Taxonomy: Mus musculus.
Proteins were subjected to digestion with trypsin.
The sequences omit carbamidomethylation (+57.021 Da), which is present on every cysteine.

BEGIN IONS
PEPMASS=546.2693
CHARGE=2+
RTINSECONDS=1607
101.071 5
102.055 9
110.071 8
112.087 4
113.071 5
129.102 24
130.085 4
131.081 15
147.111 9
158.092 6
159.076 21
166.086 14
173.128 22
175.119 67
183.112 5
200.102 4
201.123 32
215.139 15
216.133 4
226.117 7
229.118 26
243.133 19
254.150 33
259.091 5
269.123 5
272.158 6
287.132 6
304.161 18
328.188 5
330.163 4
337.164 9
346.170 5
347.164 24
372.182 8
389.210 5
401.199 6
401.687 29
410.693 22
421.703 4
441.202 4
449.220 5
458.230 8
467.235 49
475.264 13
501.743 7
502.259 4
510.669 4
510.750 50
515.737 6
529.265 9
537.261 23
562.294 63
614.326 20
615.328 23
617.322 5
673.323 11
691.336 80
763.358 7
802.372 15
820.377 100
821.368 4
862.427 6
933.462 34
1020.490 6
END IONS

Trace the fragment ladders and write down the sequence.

The neutral mass is 1090.524 Da for the 2+ precursor at m/z 546.2693.

y series, C-terminal residue first, counted from water plus a proton (19.018):
y1 175.119: +156.101 = R
y3 347.164: +172.045 = possibly D + G
y4 475.264: +128.100 = K
y5 562.294: +87.030 = S
y6 691.336: +129.042 = E
y7 820.377: +129.041 = E
y8 933.462: +113.085 = L/I
y9 1020.490: +87.028 = S
Remainder from the last y ion to MH+: 71.04 = A

From a start of one proton (1.007), the b ions read from the N-terminal end:
b2 159.076: +158.069 = possibly A + S, or G + T
b3 272.158: +113.082 = L/I
b4 401.199: +129.041 = E

Together the steps give ASLEESK[172.045]R, with each open stretch written as its mass. Read L as L or I.

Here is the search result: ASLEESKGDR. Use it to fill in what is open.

- GD: calculated 172.048, observed 172.045
Its calculated mass is 1090.525 Da, and the precursor gives 1090.524.

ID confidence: very strong, 99%
Peak assignments: 820.377: y_7, 691.336: y_6, 175.119: y_1, 562.294: y_5, 510.750: y_9^2+, 467.235: y_8^2+, 933.462: y_8, 254.150: b_3-H2O, 201.123: SL internal, 401.687: y_7-H2O^2+, 347.164: y_3, 537.261: precursor-H2O^2+, 410.693: y_7^2+, 173.128: SL-CO internal, 159.076: b_2, 243.133: LE internal, 802.372: y_7-H2O, 215.139: LE-CO internal, 131.081: a_2, 475.264: y_4, 673.323: y_6-H2O, 102.055: imm(E), 337.164: y_6-H2O^2+, 458.230: y_4-NH3, 501.743: y_9-H2O^2+, 401.199: b_4, 158.092: y_1-NH3, 272.158: b_3, 1020.490: y_9, 346.170: y_6^2+, 183.112: SL-H2O internal, 259.091: EE internal, 112.087: imm(R-NH3), 330.163: SLE internal, 216.133: SK internal